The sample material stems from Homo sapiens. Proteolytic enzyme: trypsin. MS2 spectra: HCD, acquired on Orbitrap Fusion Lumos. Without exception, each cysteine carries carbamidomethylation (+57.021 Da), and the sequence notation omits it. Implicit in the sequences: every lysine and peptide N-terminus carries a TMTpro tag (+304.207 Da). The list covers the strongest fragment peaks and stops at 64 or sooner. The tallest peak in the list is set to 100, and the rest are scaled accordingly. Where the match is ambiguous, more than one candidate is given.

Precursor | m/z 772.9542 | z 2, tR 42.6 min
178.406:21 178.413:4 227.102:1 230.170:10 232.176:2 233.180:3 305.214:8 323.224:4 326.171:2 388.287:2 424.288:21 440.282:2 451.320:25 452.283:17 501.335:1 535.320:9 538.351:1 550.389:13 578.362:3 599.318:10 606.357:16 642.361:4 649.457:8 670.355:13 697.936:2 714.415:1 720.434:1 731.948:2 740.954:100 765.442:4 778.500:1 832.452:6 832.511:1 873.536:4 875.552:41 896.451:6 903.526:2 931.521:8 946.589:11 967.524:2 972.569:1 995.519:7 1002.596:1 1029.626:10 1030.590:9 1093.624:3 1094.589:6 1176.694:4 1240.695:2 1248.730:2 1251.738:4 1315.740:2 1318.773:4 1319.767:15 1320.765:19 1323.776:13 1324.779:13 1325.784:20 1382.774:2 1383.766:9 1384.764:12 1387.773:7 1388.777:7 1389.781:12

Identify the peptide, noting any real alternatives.
FM[+15.9949]APEVVK
Probability correct: 99%

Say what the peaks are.
305.21 tag ion | 326.17 internal PEV | 424.29 a(1) | 451.32 y(1) | 452.28 b(1) | 535.32 b(2)-CH4SO | 550.39 y(2) | 599.32 b(2) | 606.36 b(3)-CH4SO | 642.36 a(3) | 649.46 y(3) | 670.36 b(3) | 740.95 parent-CH4SO++ | 778.50 y(4) | 832.45 b(5)-CH4SO | 875.55 y(5) | 896.45 b(5) | 931.52 b(6)-CH4SO | 946.59 y(6) | 967.52 a(6) | 995.52 b(6) | 1029.63 y(7)-CH4SO | 1030.59 b(7)-CH4SO | 1093.62 y(7) | 1094.59 b(7)

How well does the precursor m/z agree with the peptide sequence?
The theoretical value, m/z 772.9537, yields a relative error of +0.6 ppm.

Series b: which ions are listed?
b1, b2, b3, b5, b6 and b7.

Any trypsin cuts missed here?
It has none.

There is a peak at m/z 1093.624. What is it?
The peak at m/z 1093.624 is assigned to y(7), which represents the last 7 residues (MAPEVVK), charge 1+.